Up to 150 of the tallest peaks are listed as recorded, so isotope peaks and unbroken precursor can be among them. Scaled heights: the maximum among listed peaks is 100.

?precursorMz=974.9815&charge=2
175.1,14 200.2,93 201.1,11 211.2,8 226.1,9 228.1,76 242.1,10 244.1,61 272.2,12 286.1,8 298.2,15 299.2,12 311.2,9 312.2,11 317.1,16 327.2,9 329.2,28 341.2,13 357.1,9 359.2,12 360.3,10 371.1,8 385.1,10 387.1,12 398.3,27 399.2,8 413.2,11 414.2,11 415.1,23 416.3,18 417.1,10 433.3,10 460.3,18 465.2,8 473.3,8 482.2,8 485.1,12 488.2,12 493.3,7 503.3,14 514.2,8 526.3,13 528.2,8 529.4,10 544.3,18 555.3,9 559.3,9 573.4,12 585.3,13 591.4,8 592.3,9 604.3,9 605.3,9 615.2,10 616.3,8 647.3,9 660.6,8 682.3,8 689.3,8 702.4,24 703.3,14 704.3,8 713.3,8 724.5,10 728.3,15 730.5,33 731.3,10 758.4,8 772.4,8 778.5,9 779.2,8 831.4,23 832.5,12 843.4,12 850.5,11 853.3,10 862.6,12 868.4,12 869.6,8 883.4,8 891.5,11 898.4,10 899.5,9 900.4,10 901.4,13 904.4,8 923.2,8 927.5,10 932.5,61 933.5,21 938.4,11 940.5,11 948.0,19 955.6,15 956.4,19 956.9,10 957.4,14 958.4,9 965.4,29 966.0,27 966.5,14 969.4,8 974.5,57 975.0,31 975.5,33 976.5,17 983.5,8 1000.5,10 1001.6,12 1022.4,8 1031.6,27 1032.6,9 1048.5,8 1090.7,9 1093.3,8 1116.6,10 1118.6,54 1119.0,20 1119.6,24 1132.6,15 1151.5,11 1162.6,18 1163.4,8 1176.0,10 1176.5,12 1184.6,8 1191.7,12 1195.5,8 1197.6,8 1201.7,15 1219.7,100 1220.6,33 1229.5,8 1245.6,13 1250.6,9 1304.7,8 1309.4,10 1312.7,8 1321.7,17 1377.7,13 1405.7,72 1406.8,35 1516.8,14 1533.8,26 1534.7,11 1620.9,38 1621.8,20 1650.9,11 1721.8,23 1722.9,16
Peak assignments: 244.1 (y2 +PK); 359.2 (y3 +D); 460.3 (y4 +T); 573.4 (y5 +I); 702.4 (y6 +E); 932.5 (y8 +TE); 1031.6 (y9 +V); 1118.6 (y10 +S); 1219.7 (y11 +T); 1405.7 (y12 +W); 1533.8 (y13 +Q); 1620.9 (y14 +S); 1721.8 (y15 +T); 228.1 (b2 +NI); 329.2 (b3 +T); 544.3 (b5 +SQ); 730.5 (b6 +W); 555.3 (y5-H2O); 1201.7 (y11-H2O); 1516.8 (y13-NH3); 758.4 (y13-H2O++); 211.2 (b2-NH3); 311.2 (b3-H2O); 312.2 (b3-NH3); 398.3 (b4-H2O); 526.3 (b5-H2O); 713.3 (b6-NH3); 900.4 (b8-H2O); 1000.5 (b9-NH3); 200.2 (a2); 831.4 (y7 or b7); 966.0 (prec-H2O++); 703.3 (y6 isotope); 731.3 (b6 isotope); 933.5 (y8 isotope); 1032.6 (y9 isotope); 1220.6 (y11 isotope); 1406.8 (y12 isotope); 1534.7 (y13 isotope); 1621.8 (y14 isotope); 1722.9 (y15 isotope)
Interpretation: NITSQWTSVTEEITDPK
Confidence: secure
Modifications: none
Elemental formula: C84H133N21O32
Precursor error: +3.0 ppm
Explained intensity: 47%
Bond coverage: 13 of 16
Protein's organism: Nitrosopumilus maritimus
Order taken from the database: N1-I2, T10-E11, P16-K17

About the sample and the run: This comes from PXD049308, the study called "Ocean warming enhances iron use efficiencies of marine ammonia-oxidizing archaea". The sample was sourced from Nitrosopumilus maritimus SCM1. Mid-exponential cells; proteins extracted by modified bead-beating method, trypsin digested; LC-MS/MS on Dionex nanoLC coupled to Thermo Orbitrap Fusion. Sample conditions: strain: SCM1; material: whole cells; medium: trace metal clean medium with 1 mM ammonia. Enzymatic digestion was performed using trypsin. The instrument was Orbitrap Fusion. Expect fragment mass errors of up to 0.5 m/z.